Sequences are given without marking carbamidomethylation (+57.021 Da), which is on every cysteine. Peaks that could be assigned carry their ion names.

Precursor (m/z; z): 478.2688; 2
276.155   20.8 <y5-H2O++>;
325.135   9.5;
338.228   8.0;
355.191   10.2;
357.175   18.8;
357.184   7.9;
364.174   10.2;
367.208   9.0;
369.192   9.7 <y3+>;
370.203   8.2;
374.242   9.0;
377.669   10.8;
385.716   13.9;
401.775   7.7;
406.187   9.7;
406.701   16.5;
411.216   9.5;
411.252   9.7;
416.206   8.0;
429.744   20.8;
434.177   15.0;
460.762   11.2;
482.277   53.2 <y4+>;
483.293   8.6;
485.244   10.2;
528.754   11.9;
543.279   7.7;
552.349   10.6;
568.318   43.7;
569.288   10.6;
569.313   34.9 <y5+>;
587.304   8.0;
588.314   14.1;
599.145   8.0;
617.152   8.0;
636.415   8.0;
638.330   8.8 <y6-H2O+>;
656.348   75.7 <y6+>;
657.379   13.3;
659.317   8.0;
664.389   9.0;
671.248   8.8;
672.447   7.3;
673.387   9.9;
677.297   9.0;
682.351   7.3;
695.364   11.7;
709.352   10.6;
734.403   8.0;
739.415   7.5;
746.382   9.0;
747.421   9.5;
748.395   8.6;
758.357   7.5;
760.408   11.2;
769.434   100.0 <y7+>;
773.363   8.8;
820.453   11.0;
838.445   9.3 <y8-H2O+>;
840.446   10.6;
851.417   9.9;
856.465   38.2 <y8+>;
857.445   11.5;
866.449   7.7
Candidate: VSLSSIGHR, secure
Formula: C40H70N14O13
Theoretical neutral mass: 954.5247 Da
Cleavages seen: 6 of 8
Source protein: Probable oxidoreductase (CCNA_00403, A0A0H3C6R5)
Location: 161-169
Neutral mass: 954.523 Da
Termini: one end was not made by the enzyme

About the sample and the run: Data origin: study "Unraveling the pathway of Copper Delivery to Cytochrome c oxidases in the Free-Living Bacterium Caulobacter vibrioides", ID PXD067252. Organism(s): Caulobacter vibrioides NA1000. Conditions of this sample: strain: NA1000; material: whole cells. The digestion used trypsin. Mass spectrometer used: timsTOF Pro.